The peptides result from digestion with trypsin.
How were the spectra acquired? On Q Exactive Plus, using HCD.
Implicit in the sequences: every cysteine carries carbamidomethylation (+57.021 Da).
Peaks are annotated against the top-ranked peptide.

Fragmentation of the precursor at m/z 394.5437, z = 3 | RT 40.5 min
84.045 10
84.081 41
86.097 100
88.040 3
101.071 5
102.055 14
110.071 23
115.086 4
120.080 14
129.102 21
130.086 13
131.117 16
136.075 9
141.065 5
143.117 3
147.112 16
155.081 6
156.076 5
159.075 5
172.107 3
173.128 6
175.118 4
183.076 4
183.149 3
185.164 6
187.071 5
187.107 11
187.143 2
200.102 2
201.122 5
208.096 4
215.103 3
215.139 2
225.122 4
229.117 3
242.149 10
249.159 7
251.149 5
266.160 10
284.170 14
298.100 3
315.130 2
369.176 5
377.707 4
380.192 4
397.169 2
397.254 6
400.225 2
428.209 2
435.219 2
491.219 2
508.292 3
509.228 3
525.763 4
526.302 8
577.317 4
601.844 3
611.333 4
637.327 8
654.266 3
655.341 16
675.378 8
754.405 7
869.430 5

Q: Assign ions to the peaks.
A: 147.112 y1; 284.170 y2; 397.254 y3; 526.302 y4; 655.341 y5; 754.405 y6; 377.707 y6++; 869.430 y7; 435.219 y7++; 242.149 b2; 428.209 b4; 129.102 y1-H2O; 130.086 y1-NH3; 266.160 y2-H2O; 637.327 y5-H2O; 525.763 y9-H2O++; 225.122 b2-NH3; 159.075 int. AD-CO; 172.107 int. QA-CO; 187.071 int. AD; 187.107 int. DV-CO; 200.102 int. QA; 201.122 int. VE-CO; 215.103 int. DV; 229.117 int. VE; 251.149 int. LH; 315.130 int. QAD; 380.192 int. ELH; 84.045 imm E-H2O; 84.081 imm K-NH3; 86.097 imm L/I; 88.040 imm D; 101.071 imm Q; 102.055 imm E; 110.071 imm H

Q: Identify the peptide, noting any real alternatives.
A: LQADVEELHK
Estimated probability: 99%

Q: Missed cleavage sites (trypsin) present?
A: No site was missed.

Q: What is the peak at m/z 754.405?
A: The peak at m/z 754.405 is the ion y6, which here means the last 6 residues (VEELHK), charge 1+.

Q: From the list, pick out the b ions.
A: b2 and b4.

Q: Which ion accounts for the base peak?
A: Identity of m/z 86.097: imm L/I - the immonium ion of leucine or isoleucine.